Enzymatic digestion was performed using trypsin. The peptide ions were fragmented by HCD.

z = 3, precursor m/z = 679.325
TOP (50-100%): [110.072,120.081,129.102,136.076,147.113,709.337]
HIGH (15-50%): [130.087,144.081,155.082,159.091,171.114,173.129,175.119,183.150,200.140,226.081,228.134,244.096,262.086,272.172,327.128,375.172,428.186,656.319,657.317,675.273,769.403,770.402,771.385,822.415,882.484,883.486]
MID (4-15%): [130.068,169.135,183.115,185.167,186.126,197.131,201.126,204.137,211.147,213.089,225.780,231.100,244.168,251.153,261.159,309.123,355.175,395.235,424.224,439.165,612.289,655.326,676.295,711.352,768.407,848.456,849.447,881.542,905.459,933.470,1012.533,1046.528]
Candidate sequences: {"M(ox)NIADNPTNVQLPGMYNK": 0.99}
Modified residues: oxidation on M1 | Chemical formula: C86H138N24O29S2 | Calculated mass: 2034.9503 Da | Neutral mass: 2034.953 Da | Cleavage: one end was not made by the enzyme | Residues the ladder does not order: M1-N2, A4-N6, P7-Q11, G14-M15
Interpreted peaks: y1 (147.113); y2 (261.159); y3 (424.224); y5 (612.289); y6 (709.337); y6++ (355.175); y7 (822.415); b2 (262.086); b3 (375.172); b6 (675.273); y1-H2O (129.102); y1-NH3 (130.087); imm Y (136.076)